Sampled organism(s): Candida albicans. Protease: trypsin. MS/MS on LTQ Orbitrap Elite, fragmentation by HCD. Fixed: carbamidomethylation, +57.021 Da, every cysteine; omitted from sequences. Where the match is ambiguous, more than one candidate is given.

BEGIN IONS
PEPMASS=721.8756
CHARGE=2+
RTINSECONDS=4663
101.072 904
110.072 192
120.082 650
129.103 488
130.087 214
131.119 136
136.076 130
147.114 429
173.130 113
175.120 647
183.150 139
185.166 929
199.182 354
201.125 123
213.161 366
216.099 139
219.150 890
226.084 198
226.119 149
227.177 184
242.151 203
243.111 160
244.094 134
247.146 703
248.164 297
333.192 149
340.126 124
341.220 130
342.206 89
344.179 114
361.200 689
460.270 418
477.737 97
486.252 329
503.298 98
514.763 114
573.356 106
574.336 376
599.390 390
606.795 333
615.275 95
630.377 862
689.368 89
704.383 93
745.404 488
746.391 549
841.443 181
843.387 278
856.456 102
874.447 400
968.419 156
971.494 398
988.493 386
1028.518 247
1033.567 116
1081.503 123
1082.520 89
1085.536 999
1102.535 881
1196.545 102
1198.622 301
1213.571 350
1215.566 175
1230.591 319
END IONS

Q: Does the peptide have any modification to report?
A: None.

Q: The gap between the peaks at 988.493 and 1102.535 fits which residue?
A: The interval measures 114.042 and matches asparagine (N), residue mass 114.043.

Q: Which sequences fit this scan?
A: VLQNNEDGLVWR, probability 99%

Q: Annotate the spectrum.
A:
- 175.12: y1
- 361.20: y2
- 460.27: y3
- 573.36: y4
- 630.38: y5
- 745.40: y6
- 874.45: y7
- 988.49: y8
- 1102.54: y9
- 1230.59: y10
- 213.16: b2
- 341.22: b3
- 1213.57: y10-NH3
- 606.80: y10-H2O++
- 185.17: a2
- 101.07: imm. Q

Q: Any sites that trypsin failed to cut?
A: Count: 0.